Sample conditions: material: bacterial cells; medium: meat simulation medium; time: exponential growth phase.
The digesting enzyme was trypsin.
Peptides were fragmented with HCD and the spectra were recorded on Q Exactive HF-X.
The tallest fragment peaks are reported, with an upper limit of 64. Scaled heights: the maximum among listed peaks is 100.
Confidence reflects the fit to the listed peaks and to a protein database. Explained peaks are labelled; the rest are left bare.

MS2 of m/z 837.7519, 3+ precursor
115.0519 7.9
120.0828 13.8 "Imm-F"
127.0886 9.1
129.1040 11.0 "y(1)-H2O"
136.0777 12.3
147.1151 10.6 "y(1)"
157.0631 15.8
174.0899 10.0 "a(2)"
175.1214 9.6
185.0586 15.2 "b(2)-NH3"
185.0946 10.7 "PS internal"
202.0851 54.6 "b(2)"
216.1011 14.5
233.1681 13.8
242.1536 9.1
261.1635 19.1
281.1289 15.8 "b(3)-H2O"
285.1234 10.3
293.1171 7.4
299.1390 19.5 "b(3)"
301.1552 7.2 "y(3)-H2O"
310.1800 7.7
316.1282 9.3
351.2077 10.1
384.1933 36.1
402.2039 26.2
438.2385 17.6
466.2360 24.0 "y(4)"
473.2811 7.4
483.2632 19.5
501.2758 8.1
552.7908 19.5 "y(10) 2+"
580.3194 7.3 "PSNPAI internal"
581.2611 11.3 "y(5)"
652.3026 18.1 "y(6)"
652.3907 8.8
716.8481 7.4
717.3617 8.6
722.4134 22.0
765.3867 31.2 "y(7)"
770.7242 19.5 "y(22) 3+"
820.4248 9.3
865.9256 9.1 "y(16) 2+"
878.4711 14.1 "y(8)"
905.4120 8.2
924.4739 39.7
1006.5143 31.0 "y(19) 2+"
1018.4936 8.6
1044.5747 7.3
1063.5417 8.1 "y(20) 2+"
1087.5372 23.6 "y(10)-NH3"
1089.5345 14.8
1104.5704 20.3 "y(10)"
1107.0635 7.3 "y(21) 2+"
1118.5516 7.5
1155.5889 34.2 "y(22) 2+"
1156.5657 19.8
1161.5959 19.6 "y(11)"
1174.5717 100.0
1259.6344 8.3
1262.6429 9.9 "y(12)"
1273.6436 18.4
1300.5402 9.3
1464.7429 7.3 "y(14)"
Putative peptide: SNPSNPAIHETTTGPEILADFGDK
Conf.: high
Elemental formula: C108H167N29O40
Mass error: +16.5 ppm
Share of listed intensity explained: 46%
Organism: Brochothrix thermosphacta
Order not shown by the fragments: S1-N2, P6-I8, H9-E10, P15-E16, F21-D23